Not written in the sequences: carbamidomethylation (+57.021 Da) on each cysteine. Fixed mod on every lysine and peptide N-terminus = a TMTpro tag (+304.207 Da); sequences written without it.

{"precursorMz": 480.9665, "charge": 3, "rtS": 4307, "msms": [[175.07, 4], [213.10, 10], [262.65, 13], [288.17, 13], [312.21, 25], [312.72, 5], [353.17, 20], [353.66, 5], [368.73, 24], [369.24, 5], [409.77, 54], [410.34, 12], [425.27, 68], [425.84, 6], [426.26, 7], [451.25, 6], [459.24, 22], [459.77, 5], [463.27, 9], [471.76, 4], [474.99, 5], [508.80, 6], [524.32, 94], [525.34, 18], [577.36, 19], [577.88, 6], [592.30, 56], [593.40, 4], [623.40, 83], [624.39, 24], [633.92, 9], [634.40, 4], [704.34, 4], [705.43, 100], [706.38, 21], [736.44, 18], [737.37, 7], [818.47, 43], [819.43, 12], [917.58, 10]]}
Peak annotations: 175.07 [y1], 288.17 [y2], 425.27 [y3], 213.10 [y3++], 524.32 [y4], 262.65 [y4++], 623.40 [y5], 312.21 [y5++], 736.44 [y6], 368.73 [y6++], 463.27 [b2], 592.30 [b3], 705.43 [b4], 353.17 [b4++], 818.47 [b5], 409.77 [b5++], 917.58 [b6], 459.24 [b6++], 508.80 [b7++], 577.36 [b8++], 633.92 [b9++], 474.99 [parent-H2O+++], 593.40 [b3 isotope], 624.39 [y5 isotope], 706.38 [b4 isotope], 737.37 [y6 isotope], 819.43 [b5 isotope]
Peptide: SAELLVVHIR - 99%
PTMs: only the fixed ones; Molecular formula: C59[13C]7H114N16[15N]2O17; Matched intensity: 90%; Bonds covered: 8 of 9; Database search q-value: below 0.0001; Protein match: Universal stress protein family (KY5_0123c, A0A291Q0F1); Species: Streptomyces formicae; Neutral mass: 1439.878 Da; Residues the ladder does not order: S1-A2

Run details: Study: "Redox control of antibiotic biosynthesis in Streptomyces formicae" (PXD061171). Sample: Streptomyces formicae. Experimental condition: material: whole-cell biomass; medium: SFM agar; time: 5 days growth. Digestion was done with trypsin. Instrument used: Orbitrap Eclipse. Fragmentation used: CID. MS2 resolution: low (0.5 m/z tolerance).